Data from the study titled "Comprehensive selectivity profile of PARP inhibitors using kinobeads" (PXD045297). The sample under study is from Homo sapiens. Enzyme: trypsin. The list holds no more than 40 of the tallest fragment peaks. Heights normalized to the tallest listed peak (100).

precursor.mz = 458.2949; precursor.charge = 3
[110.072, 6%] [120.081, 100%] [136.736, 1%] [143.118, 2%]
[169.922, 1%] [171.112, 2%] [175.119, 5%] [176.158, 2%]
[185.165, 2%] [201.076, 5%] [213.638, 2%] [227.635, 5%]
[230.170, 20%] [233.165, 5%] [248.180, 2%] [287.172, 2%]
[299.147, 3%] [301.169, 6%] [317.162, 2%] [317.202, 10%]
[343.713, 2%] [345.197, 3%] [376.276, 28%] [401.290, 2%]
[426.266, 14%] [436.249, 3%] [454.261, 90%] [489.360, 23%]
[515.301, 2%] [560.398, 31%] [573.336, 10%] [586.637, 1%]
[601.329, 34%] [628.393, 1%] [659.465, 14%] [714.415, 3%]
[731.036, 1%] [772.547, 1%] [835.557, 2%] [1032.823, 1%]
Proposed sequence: [TMT6plex]-SHFIVALK[TMT6plex] (99%)
Elemental formula: C60[13C]8H111N13[15N]2O14 | Error: -1.1 ppm | Intensity explained: 90% | Neutral mass: 1371.863 Da
Ion assignments: 110.072 = immonium H | 120.081 = immonium F | 143.118 = int VA-CO | 171.112 = int VA | 227.635 = b2++ | 230.170 = intact tag | 301.169 = b3++ | 317.202 = b1 | 376.276 = y1 | 426.266 = a2 | 436.249 = b2-H2O | 454.261 = b2 | 489.360 = y2 | 560.398 = y3 | 573.336 = a3 | 601.329 = b3 | 659.465 = y4 | 714.415 = b4 | 772.547 = y5